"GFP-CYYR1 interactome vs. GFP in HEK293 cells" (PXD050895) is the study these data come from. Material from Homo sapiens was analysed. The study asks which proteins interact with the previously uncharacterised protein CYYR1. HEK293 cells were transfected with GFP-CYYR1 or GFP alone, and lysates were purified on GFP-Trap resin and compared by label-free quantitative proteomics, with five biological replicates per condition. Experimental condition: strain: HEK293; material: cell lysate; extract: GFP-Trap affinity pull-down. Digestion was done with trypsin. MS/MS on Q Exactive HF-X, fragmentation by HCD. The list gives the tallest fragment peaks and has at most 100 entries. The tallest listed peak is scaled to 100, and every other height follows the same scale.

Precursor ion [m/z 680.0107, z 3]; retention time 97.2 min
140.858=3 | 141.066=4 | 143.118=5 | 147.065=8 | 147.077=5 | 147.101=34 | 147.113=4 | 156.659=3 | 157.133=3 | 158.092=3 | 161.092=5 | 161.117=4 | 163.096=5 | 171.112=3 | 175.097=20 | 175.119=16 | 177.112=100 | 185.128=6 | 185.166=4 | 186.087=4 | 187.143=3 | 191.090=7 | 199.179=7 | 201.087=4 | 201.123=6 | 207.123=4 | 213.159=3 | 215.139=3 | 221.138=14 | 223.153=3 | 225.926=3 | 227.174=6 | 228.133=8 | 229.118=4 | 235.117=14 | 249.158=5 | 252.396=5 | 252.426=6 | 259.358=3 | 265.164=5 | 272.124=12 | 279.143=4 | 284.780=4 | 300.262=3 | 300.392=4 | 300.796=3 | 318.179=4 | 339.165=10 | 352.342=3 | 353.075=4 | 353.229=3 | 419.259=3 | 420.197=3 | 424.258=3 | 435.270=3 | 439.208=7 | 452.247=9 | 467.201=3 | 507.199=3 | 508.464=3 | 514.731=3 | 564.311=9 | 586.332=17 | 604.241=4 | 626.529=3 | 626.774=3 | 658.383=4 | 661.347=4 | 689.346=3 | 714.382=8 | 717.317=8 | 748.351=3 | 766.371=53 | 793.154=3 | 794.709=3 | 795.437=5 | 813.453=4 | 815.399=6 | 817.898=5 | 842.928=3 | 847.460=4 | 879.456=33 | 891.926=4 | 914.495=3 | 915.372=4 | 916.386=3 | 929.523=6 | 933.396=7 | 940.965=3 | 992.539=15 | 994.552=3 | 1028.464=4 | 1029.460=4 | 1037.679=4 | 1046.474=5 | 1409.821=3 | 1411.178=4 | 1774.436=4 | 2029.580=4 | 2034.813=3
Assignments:
y1+ +R	175.119
y3+ +LF	435.270
y4+ +E	564.311
y6+ +SD	766.371
y7+ +I	879.456
y8+ +L	992.539
y11++ +DTL	661.347
b2+ +AN	186.087
b6+	604.241
b7+ +I	717.317
b9+ +DT	933.396
b10+ +L	1046.474
y6-H2O+	748.351
b10-H2O+	1028.464
b10-NH3+	1029.460
a2+	158.092
Candidate peptides:
1) ANEAM[+15.9949]AIDTLLISDELFR, probability 0.99
Modified residues: oxidation on M5 | Formula: C88H144N22O31S | Mass error: +0.7 ppm | Backbone bonds with an ion: 10 of 17 | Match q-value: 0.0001 | Protein's organism: Homo sapiens | Measured neutral mass: 2037.010 Da | Residues whose order the peaks leave open: A1-N2, E3-A6, D8-T9, S13-D14, L16-F17